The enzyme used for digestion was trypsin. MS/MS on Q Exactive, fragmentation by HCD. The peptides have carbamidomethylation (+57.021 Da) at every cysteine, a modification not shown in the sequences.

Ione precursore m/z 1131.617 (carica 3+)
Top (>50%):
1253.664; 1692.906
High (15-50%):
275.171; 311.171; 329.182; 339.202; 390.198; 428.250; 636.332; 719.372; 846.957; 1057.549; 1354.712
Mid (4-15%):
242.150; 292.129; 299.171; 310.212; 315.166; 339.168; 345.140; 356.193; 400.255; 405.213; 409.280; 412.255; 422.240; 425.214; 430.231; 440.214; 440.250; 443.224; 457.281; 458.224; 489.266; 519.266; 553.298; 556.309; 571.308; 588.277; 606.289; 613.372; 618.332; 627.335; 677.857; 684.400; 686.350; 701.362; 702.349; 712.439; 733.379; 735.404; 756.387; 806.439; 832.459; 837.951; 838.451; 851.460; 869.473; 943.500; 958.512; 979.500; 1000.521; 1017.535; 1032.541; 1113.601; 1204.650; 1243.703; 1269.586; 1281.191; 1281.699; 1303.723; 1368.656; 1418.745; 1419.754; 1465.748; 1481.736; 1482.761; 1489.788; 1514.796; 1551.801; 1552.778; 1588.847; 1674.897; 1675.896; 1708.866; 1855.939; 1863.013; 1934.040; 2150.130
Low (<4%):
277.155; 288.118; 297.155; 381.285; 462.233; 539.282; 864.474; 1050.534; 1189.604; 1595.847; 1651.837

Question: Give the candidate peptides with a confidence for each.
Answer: {"ISQVQYLGQLLSEAGIPIQTPVGGHAVFVDAGK": 0.99}

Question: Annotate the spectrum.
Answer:
y3 275.17
y4 390.20
y5 489.27
y6 636.33
y7 735.40
y8 806.44
y9 943.50
y10 1000.52
y11 1057.55
y13 1253.66
y13^2 627.34
y14 1354.71
y14^2 677.86
y15 1482.76
y16 1595.85
y17 1692.91
y17^2 846.96
y19 1863.01
y20 1934.04
y22 2150.13
y26^2 1281.19
b3 329.18
b4 428.25
b5 556.31
b6 719.37
b7 832.46
b9 1017.54
b11 1243.70
y15-NH3 1465.75
y15-NH3^2 733.38
y17-H2O 1674.90
y17-H2O^2 837.95
y17-NH3^2 838.45
b3-H2O 311.17
b5-NH3 539.28
b6-H2O 701.36
b6-NH3 702.35
b10-NH3 1113.60
a4 400.26
int. QL 242.15
int. YL 277.16
int. SEA 288.12
int. QY 292.13
int. SQV-H2O 297.16
int. LGQ 299.17
int. SQV 315.17
int. PIQ 339.20
int. SEAG 345.14
int. QVQ 356.19
int. QYL 405.21
int. LGQL 412.26
int. PIQT 440.25
int. SQVQ 443.22
int. QYLG 462.23
int. PVGGHA 519.27
y26^2 M+1 1281.70
y17-H2O M+1 1675.90

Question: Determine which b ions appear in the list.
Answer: b3, b4, b5, b6, b7, b9 and b11.

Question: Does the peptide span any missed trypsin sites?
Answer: Count: 0.

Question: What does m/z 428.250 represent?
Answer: Ion b4 is the peak at m/z 428.250: the first 4 residues (ISQV), charge 1+.

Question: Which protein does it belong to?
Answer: Tyrosine phenol-lyase (Beta-tyrosinase) (COPRO5265_1547, B5Y6C5, Coprothermobacter proteolyticus), residues 319 to 351.